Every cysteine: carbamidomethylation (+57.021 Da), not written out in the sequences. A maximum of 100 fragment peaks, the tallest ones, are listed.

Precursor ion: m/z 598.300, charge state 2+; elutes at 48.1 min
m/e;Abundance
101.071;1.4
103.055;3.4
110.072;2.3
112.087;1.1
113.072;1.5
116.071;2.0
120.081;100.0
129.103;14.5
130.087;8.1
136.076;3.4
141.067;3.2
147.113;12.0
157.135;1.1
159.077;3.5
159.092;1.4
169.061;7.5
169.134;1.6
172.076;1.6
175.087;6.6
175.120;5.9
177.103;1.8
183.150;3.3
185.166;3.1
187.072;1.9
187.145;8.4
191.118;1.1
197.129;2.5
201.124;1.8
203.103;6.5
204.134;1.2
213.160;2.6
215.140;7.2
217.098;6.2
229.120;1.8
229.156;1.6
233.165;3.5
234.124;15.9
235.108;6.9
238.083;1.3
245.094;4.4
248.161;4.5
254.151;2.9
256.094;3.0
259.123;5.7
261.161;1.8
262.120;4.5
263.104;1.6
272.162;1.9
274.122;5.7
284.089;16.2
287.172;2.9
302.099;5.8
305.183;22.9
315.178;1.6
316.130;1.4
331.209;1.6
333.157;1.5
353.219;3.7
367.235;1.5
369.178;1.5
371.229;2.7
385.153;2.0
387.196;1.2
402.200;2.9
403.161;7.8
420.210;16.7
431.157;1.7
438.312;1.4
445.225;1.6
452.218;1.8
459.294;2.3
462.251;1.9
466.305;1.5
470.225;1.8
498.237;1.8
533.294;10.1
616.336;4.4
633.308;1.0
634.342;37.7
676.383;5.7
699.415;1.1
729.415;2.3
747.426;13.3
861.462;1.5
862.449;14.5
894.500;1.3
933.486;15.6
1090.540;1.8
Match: EGDFITLDGTK, 99%
Matched intensity: 63%
Bond coverage: 9 of 10
Precursor neutral mass: 1194.585 Da
Residues whose order the peaks leave open: E1-G2
Annotation: 120.08 (immonium F) | 129.10 (y1-18) | 130.09 (y1-17) | 147.11 (y1) | 159.08 (a2) | 169.06 (b2-18) | 187.07 (b2) | 187.15 (int. IT-28) | 197.13 (int. IT-18) | 201.12 (int. LD-28) | 215.14 (int. IT) | 229.12 (int. LD) | 233.17 (int. FI-28) | 235.11 (int. DF-28) | 248.16 (y2) | 261.16 (int. FI) | 263.10 (int. DF) | 284.09 (b3-18) | 287.17 (y3-18) | 302.10 (b3) | 305.18 (y3) | 402.20 (y4-18) | 420.21 (y4) | 431.16 (b4-18) | 533.29 (y5) | 616.34 (y6-18) | 634.34 (y6) | 729.42 (y7-18) | 747.43 (y7) | 894.50 (y8)

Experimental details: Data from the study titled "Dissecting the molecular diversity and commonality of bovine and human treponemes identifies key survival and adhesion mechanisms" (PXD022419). Enzymatic digestion was performed using trypsin. Measured on Q Exactive.